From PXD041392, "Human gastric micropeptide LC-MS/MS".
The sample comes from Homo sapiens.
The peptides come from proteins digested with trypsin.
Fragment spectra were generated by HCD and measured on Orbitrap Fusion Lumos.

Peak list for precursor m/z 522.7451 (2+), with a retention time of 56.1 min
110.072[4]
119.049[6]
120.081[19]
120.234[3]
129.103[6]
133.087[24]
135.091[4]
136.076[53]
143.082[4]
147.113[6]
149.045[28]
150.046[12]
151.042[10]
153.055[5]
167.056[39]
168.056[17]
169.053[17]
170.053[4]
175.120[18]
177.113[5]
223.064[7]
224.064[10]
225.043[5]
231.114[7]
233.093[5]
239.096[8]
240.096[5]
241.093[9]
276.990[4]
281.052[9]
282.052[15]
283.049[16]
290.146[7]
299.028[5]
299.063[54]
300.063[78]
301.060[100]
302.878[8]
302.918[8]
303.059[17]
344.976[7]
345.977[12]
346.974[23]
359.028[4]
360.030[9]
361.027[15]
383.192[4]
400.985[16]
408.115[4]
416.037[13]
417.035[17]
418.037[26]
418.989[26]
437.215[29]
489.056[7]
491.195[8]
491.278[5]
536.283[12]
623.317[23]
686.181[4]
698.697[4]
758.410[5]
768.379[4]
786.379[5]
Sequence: [-17.0265]-QFYSVFDR
Confidence in the match: 99%
Competing matches: n/a
Formula: C50H65N11O14
Monoisotopic mass: 1043.4712 Da
Bond coverage: 6 of 7
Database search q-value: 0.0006
Source protein: Cathepsin E (CTSE, P14091)
Protein positions: 377-384
Species: Homo sapiens
Fragment annotation: 120.08 is imm F; 136.08 is imm Y; 175.12 is y1; 231.11 is a2; 290.15 is y2; 437.22 is y3; 491.20 is b4-H2O; 536.28 is y4; 623.32 is y5; 786.38 is y6